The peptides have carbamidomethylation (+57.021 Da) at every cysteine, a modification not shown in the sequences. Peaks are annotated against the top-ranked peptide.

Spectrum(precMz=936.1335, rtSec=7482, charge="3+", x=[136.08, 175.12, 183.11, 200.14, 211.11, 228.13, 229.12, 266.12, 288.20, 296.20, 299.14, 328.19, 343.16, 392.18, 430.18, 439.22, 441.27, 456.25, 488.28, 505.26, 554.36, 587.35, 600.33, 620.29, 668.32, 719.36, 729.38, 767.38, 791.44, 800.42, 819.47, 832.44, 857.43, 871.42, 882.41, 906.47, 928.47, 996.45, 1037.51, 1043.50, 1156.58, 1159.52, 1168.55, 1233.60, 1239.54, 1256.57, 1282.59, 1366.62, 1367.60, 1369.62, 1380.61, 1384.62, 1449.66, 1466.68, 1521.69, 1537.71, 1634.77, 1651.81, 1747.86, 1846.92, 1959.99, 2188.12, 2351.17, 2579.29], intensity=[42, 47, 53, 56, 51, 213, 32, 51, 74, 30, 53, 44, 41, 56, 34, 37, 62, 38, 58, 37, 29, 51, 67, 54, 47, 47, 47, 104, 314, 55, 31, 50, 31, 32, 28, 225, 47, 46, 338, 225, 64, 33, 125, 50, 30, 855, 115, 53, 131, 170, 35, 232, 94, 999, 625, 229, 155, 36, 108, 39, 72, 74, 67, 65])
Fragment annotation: 1466.68: y13 | 1037.51: y9 | 791.44: y7 | 1537.71: y14 | 906.47: y8 | 1043.50: b11 | 228.13: int QV | 1369.62: y12 | 1168.55: y10 | 1282.59: y11 | 1449.66: y13-NH3 | 288.20: y2 | 600.33: b6 | 1156.58: b12 | 488.28: y4 | 200.14: int QV-CO | 800.42: b8 | 299.14: int PSN | 587.35: y5 | 211.11: int VE-H2O | 928.47: b10 | 175.12: y1 | 729.38: b7 | 430.18: int PSNM | 229.12: int VE | 857.43: b9
Peptide: TAISQVEAGADIIAPSNMMDGFVAEIR
Probability correct: 99%
Molecular formula: C120H196N32O41S2 | Precursor mass error: +3.9 ppm | Explained intensity: 51% | Bonds covered: 19 of 26 | Measured neutral mass: 2805.379 Da

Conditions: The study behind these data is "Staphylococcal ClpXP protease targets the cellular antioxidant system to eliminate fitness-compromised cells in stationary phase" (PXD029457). Origin (species): Staphylococcus aureus. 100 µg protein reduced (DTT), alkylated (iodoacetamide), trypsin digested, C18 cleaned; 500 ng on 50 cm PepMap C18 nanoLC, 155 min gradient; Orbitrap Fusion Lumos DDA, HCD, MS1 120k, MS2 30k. The proteins had been digested by trypsin. The data come from Orbitrap Fusion Lumos.